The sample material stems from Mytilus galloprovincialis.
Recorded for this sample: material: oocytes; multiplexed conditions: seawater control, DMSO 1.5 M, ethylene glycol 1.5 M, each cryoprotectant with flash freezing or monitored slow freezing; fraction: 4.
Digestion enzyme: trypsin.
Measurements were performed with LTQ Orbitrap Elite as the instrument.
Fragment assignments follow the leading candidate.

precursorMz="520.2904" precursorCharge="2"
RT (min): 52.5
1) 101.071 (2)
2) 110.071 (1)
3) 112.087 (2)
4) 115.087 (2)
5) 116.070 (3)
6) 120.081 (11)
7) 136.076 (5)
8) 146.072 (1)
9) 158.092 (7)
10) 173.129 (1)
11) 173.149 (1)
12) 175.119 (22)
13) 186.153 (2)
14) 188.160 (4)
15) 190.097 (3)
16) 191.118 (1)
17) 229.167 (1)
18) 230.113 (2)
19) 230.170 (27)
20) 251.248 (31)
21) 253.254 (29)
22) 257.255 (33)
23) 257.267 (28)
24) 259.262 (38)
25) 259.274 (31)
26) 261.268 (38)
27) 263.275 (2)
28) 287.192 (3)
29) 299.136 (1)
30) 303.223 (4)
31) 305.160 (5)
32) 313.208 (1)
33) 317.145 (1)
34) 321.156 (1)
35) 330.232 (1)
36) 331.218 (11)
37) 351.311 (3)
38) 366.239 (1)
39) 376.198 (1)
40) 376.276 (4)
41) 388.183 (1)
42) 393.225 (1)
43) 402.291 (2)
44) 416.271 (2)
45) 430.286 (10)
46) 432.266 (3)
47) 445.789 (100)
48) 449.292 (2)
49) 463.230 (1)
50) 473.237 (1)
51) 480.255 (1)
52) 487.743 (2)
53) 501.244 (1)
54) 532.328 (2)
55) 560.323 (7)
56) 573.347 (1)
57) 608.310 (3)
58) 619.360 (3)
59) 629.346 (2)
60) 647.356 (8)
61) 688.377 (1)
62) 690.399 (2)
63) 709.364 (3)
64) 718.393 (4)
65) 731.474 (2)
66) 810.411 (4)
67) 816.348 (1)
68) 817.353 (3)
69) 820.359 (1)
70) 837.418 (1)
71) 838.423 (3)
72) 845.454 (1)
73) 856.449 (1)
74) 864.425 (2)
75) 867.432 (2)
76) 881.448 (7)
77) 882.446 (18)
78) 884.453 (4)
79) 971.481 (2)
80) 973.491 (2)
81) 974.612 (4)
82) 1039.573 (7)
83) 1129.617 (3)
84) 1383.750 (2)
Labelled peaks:
| m/z | ion |
|---|---|
| 101.071 | immonium Q |
| 112.087 | immonium R-NH3 |
| 120.081 | immonium F |
| 158.092 | y1-NH3 |
| 175.119 | y1 |
| 230.170 | cleaved tag |
| 303.223 | a1 |
| 305.160 | y2-NH3 |
| 331.218 | b1 |
| 376.198 | y3-NH3 |
| 393.225 | y3 |
| 432.266 | b2 |
| 463.230 | y4-NH3 |
| 480.255 | y4 |
| 532.328 | a3 |
| 560.323 | b3 |
| 608.310 | y5 |
| 619.360 | a4 |
| 629.346 | b4-H2O |
| 647.356 | b4 |
| 690.399 | a5 |
| 709.364 | y6 |
| 718.393 | b5 |
| 1039.573 | precursor |
Possible peptides:
  (tmt)-TTQSAFR, 0.99
PTMs: a TMT 6/10/11-plex tag on the N-terminus
Elemental formula: C42[13C]4H75N12[15N]O14
Monoisotopic mass: 1038.5661 Da
Precursor error: +0.1 ppm
Intensity explained: 23%
Species: Mytilus galloprovincialis
Precursor neutral mass: 1038.566 Da